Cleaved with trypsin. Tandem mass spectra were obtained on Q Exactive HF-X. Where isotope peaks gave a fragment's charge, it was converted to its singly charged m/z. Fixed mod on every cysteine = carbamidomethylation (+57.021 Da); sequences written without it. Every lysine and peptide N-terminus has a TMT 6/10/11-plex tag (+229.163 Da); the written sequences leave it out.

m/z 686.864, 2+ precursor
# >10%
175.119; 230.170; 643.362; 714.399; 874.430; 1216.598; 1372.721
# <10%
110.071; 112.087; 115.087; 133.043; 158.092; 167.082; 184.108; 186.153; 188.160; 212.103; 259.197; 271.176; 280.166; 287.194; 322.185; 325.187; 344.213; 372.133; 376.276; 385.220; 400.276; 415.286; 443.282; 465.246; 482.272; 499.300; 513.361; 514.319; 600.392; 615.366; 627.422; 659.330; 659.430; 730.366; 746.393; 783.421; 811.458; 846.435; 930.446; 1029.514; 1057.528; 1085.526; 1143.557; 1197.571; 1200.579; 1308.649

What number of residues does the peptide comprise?
11 amino acid residues.

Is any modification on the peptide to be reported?
No, none to report.

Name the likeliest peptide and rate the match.
GGVAEACPNIR
Assignment confidence: high

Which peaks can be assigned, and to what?
175.119	y1
499.300	y4
659.330	y5
730.366	y6
930.446	y8
1029.514	y9
287.194	b1
344.213	b2
443.282	b3
514.319	b4
643.362	b5
714.399	b6
874.430	b7
1085.526	b9
158.092	y1-NH3
271.176	y2-NH3
385.220	y3-NH3
482.272	y4-NH3
259.197	a1
415.286	a3
615.366	a5
846.435	a7
1057.528	a9
1372.721	parent
325.187	int(PNI)
372.133	int(CPN)
112.087	Imm-R-NH3
133.043	Imm-C(cam)
230.170	tag ion